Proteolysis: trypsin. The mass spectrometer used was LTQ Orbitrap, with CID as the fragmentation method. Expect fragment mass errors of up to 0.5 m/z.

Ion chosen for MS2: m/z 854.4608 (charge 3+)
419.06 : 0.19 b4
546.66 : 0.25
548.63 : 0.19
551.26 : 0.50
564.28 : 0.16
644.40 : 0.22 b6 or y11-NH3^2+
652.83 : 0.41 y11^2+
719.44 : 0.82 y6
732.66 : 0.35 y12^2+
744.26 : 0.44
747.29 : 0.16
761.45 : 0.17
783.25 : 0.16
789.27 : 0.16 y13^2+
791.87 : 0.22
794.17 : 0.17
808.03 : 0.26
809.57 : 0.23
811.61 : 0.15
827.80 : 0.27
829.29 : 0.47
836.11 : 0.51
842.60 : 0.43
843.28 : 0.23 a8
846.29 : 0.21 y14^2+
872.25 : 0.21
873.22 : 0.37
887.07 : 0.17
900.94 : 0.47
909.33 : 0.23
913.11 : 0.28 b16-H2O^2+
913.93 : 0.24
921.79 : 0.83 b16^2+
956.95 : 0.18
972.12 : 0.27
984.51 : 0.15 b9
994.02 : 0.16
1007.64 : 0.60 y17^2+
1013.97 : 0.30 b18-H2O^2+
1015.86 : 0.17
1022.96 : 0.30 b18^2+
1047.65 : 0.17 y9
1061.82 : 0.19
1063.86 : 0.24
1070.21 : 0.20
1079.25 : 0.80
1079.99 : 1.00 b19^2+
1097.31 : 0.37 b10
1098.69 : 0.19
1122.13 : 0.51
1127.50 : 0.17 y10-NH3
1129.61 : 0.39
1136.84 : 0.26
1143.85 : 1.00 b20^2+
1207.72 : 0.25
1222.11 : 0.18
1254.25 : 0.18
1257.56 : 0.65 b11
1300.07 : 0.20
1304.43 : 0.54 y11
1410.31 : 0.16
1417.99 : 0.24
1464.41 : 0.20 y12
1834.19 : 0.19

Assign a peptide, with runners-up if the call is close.
GFLTKPNILIC[Carbamidomethyl]C[Carbamidomethyl]PTNITTIEQK - confident, 99%

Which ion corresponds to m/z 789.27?
m/z 789.27 is labelled y13^2+, which refers to the last 13 residues (ICCPTNITTIEQK), charge 2+.

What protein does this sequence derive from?
Cell shape-determining protein MreB (mreB, A0A2T5IN65), residues 90 to 111.